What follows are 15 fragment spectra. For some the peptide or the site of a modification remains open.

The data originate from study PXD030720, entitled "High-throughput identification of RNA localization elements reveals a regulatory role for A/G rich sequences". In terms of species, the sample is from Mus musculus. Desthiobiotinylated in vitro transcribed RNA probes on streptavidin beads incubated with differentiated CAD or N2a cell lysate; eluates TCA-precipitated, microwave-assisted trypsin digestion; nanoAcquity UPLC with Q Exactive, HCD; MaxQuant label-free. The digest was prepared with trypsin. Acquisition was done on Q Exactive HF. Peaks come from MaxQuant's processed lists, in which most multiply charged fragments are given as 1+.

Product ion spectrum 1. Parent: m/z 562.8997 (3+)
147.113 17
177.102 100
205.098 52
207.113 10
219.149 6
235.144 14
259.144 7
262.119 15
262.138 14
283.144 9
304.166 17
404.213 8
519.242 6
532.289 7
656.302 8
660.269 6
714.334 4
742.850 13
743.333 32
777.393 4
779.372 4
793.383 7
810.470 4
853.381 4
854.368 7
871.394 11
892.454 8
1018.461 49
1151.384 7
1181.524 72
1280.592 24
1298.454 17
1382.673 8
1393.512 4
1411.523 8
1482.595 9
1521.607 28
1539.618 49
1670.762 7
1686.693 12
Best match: FGYVDFESAEDLEK and a calcium ion in place of two protons (+37.947 Da), position not fixed by the fragments (prob. 0.40)
Neutral mass: 1685.677 Da
Peak labels: y1 at 147.113, a2 at 177.102, b2 at 205.098, y11 2+ at 660.269, b11 at 1298.454, y12 at 1482.595, y13-H2O at 1521.607, y13 at 1539.618, p at 1686.693

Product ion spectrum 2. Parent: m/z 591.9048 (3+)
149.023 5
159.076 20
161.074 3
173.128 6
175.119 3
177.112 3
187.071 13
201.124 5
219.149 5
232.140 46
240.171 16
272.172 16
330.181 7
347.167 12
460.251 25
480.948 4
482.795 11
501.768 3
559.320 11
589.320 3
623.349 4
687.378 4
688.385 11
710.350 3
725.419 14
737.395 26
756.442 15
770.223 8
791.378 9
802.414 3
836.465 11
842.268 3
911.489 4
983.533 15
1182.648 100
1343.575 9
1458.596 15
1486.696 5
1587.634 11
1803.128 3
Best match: DAEDAMDAMDGAVLDGR, carrying a sodium ion in place of a proton (+21.982 Da) at an undetermined site (prob. 0.90)
Protein match: Serine/arginine-rich splicing factor 2 (Srsf2, Q62093)
Neutral mass: 1772.693 Da
Peak labels: a2 at 159.076, y1 at 175.119, b2 at 187.071, y2 at 232.140, y3 at 347.167, y4 at 460.251, y5 at 559.320, y7 at 687.378, b7 at 770.223, y13 at 1343.575, y14 at 1458.596, y15 at 1587.634

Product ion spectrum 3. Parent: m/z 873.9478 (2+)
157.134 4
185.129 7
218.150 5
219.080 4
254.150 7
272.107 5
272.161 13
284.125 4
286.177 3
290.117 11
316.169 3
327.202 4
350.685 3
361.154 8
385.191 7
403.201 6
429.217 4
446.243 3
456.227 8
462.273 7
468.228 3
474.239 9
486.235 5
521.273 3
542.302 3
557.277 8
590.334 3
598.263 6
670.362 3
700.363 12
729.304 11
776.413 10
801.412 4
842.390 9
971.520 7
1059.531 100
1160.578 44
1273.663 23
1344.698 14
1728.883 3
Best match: LASMALTPADWQMIAK (prob. 0.75)
Neutral mass: 1745.881 Da
Peak labels: a2 at 157.134, b2 at 185.129, y2 at 218.150, internal SM at 219.080, b3-H2O at 254.150, internal ASM-H2O at 272.107, b3 at 272.161, internal PAD at 284.125, internal ALT at 286.177, internal ASM at 290.117, internal MAL at 316.169, internal ASMA at 361.154, b4-H2O at 385.191, b4 at 403.201, a5 at 446.243, b5-H2O at 456.227, y4 at 462.273, b5 at 474.239, y5 at 590.334, internal PADWQ at 598.263, b7-H2O at 670.362, internal PADWQM at 729.304, y6 at 776.413, y9 at 1059.531, y10 at 1160.578, y11 at 1273.663, y12 at 1344.698

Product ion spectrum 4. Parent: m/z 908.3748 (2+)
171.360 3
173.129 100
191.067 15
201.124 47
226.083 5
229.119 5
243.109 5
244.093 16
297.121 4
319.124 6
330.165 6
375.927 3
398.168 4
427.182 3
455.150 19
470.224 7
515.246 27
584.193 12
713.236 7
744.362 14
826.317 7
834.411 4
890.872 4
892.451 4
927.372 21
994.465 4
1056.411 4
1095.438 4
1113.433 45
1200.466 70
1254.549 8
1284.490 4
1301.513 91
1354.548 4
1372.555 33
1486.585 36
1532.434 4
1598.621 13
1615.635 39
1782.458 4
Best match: TVENATSGETLEENGAGD plus a sodium ion in place of a proton (+21.982 Da), site not determined (prob. 0.90)
Protein match: Proliferation-associated protein 2G4 (Pa2g4, P50580)
Neutral mass: 1814.735 Da
Peak labels: a2 at 173.129, y2 at 191.067, b2 at 201.124, internal VE at 229.119, internal NGA at 243.109, y3-H2O at 244.093, y4 at 319.124, b3 at 330.165, b4-NH3 at 427.182, b5 at 515.246, y6 at 584.193, y7 at 713.236, y8 at 826.317, y9 at 927.372, y10 at 1056.411, y11 at 1113.433, y12 at 1200.466, y13-NH3 at 1284.490, y13 at 1301.513, y14-H2O at 1354.548, y14 at 1372.555, y15 at 1486.585, y16-NH3 at 1598.621, y16 at 1615.635

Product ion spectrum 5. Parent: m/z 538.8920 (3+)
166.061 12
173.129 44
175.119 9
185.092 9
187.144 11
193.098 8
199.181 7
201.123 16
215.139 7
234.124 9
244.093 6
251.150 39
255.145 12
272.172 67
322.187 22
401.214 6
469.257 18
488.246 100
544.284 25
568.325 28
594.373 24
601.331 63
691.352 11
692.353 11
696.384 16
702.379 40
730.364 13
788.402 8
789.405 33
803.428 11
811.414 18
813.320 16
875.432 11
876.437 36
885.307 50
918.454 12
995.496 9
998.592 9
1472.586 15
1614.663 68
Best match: AAGEGQFADWPQGSR and a calcium ion in place of two protons (+37.947 Da), position not fixed by the fragments (prob. 0.40)
Neutral mass: 1613.654 Da
Peak labels: y1 at 175.119, y5 at 544.284, y6 at 730.364, b9 at 885.307, y13 at 1472.586, p at 1614.663

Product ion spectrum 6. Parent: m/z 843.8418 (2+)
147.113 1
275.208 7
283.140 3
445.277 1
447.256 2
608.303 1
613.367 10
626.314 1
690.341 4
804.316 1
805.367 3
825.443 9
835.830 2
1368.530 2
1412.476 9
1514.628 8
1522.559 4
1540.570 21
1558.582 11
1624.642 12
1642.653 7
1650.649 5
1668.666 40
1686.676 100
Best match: GDTAAALEDDNEGDKK with a calcium ion in place of two protons (+37.947 Da) (unlocalised) (prob. 0.40)
Neutral mass: 1685.669 Da
Peak labels: y1 at 147.113, y2 at 275.208, y4 at 447.256, y6 at 690.341, y7 at 805.367, b14 at 1412.476, y14 at 1514.628, b15-H2O at 1522.559, b15 at 1540.570, p at 1686.676

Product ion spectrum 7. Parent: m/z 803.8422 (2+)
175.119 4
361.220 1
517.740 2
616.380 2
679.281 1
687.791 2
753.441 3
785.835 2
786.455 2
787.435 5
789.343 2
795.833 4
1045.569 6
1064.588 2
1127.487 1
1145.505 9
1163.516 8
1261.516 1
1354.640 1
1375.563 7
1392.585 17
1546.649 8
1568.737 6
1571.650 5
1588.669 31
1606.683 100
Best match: VDNDENEHQLSLR, carrying a calcium ion in place of two protons (+37.947 Da) at an undetermined site (prob. 0.40)
Neutral mass: 1605.670 Da
Peak labels: y1 at 175.119, y5 at 616.380, y11-H2O 2+ at 687.791, y6 at 753.441, y9-H2O at 1145.505, y9 at 1163.516, y10-NH3 at 1261.516, y11-NH3 at 1375.563, y11 at 1392.585, p at 1606.683

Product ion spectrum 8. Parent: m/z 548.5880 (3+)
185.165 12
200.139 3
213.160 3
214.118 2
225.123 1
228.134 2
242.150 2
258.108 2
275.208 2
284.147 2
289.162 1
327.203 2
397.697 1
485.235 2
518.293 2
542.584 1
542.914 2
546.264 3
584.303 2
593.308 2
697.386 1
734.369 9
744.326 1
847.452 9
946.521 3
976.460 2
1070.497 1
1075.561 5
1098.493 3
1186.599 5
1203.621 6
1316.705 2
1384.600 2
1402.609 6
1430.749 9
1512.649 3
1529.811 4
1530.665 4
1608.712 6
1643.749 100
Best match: IQQAFPVFEGAEGGR, carrying a calcium ion in place of two protons (+37.947 Da) at an undetermined site (prob. 0.30)
Neutral mass: 1642.742 Da
Peak labels: b2-NH3 at 225.123, b2 at 242.150, y3 at 289.162, p-H2O 3+ at 542.584, p-NH3 3+ at 542.914, y6 at 546.264, a9 at 1070.497, b9 at 1098.493, y13-H2O at 1384.600, y13 at 1402.609, y14-H2O at 1512.649, y14 at 1530.665, p at 1643.749

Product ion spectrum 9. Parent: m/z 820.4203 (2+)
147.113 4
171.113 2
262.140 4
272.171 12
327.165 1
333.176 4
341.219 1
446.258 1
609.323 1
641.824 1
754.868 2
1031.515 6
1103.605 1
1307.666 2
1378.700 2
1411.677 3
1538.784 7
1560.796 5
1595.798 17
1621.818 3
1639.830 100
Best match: TPAGLQVLNDYLADK + a sodium ion in place of a proton (+21.982 Da) (site open) (prob. 0.90)
Neutral mass: 1638.826 Da
Peak labels: y1 at 147.113, a2 at 171.113, y2 at 262.140, b4 at 327.165, y3 at 333.176, y4 at 446.258, y5 at 609.323, b10 at 1031.515, b12 at 1307.666, b13 at 1378.700, y14 at 1538.784, p at 1639.830

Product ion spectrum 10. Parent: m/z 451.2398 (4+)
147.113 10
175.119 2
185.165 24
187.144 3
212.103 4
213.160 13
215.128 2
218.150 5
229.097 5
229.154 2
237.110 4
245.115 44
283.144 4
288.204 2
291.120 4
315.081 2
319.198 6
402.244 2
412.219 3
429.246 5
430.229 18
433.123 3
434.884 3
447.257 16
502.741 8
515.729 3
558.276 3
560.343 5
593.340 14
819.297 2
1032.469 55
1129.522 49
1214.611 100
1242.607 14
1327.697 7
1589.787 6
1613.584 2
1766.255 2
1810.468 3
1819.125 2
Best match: VLVDINNPEPLIQTAK plus a calcium ion in place of two protons (+37.947 Da), site not determined (prob. 0.90)
Protein match: T-complex protein 1 subunit epsilon (Cct5, P80316)
Neutral mass: 1800.930 Da
Peak labels: y1 at 147.113, a2 at 185.165, internal NP at 212.103, b2 at 213.160, y4-H2O 2+ at 215.128, y2 at 218.150, y3 at 319.198, y4-H2O at 429.246, y4-NH3 at 430.229, y4 at 447.257, y5 at 560.343, b9 at 1032.469, b10 at 1129.522, a11 at 1214.611, b11 at 1242.607, y14 at 1589.787

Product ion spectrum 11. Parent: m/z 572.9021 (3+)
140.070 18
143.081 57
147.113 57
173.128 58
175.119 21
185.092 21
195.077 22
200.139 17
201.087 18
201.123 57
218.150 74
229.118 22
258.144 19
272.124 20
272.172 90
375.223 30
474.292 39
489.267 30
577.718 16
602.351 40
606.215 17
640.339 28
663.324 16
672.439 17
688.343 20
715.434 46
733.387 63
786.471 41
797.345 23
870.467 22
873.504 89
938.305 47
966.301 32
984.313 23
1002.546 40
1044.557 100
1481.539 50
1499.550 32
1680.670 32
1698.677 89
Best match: ETDGSETPEPFAAEAK plus a calcium ion in place of two protons (+37.947 Da), site not determined (prob. 0.40)
Neutral mass: 1715.684 Da
Peak labels: y1 at 147.113, y2-H2O at 200.139, y2-NH3 at 201.123, y2 at 218.150, internal AAE at 272.124, y5 at 489.267, y7 at 733.387, b9-H2O at 966.301, b9 at 984.313, b14-H2O at 1481.539, b14 at 1499.550

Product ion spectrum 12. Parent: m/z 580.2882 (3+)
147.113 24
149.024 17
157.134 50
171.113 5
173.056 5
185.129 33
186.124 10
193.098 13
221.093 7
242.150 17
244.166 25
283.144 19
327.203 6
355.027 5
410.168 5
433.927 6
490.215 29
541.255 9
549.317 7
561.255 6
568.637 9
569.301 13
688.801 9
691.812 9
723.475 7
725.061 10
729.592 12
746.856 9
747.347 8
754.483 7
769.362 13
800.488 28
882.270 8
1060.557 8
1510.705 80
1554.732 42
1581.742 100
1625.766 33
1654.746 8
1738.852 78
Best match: LAGMALTPADWQTVVK with a calcium ion in place of two protons (+37.947 Da); the site is not settled (prob. 0.40)
Neutral mass: 1737.843 Da
Peak labels: y1 at 147.113, a2 at 157.134, b2 at 185.129, b3 at 242.150, y9 2+ at 541.255, y14-NH3 2+ at 769.362, y14 at 1554.732, y15 at 1625.766, p at 1738.852

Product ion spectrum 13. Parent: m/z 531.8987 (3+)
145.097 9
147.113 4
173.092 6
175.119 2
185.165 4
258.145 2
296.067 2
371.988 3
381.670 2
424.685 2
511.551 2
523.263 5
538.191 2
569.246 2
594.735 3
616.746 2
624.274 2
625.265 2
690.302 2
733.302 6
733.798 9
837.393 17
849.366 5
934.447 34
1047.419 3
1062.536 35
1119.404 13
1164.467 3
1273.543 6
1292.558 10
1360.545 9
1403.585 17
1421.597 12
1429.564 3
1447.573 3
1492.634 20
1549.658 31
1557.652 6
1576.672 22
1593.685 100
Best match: TAEHEAAQQDLQSK with a calcium ion in place of two protons (+37.947 Da); the site is not settled (prob. 0.90)
Protein match: Kinectin (Ktn1, Q61595)
Neutral mass: 1592.674 Da
Peak labels: a2 at 145.097, y1 at 147.113, b2 at 173.092, y10-H2O 2+ at 569.246, b11 2+ at 616.746, b10 at 1119.404, y11 at 1292.558, b12 at 1360.545, y12-H2O at 1403.585, y12 at 1421.597, b13-H2O at 1429.564, b13 at 1447.573, y13 at 1492.634, p at 1593.685

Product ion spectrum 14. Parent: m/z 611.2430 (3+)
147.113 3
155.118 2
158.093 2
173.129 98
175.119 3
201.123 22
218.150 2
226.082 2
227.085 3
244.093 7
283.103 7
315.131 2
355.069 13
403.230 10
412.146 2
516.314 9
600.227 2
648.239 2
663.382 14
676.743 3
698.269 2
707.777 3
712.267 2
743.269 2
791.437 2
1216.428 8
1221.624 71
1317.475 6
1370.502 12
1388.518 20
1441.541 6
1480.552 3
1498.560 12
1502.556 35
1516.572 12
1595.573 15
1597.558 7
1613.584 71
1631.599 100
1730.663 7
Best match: unidentified
Neutral mass: 1830.707 Da

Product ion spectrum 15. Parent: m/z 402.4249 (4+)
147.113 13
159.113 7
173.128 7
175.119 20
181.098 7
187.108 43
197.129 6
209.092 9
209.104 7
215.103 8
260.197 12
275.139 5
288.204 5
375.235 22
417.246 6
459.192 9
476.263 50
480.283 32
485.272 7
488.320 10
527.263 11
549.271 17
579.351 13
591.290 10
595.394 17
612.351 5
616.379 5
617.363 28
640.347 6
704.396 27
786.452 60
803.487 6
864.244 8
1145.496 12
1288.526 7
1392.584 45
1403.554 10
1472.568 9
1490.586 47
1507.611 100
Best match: VDNDENEHQLSLR + a calcium ion in place of two protons (+37.947 Da) (site open) (prob. 0.90)
Protein match: Nucleophosmin (Npm1, Q61937)
Neutral mass: 1605.670 Da
Peak labels: y1 at 175.119, a2 at 187.108, b2 at 215.103, y2 at 288.204, y3 at 375.235, y4 at 488.320, y5 at 616.379, y9-H2O at 1145.496, y11 at 1392.584, y12-NH3 at 1490.586, y12 at 1507.611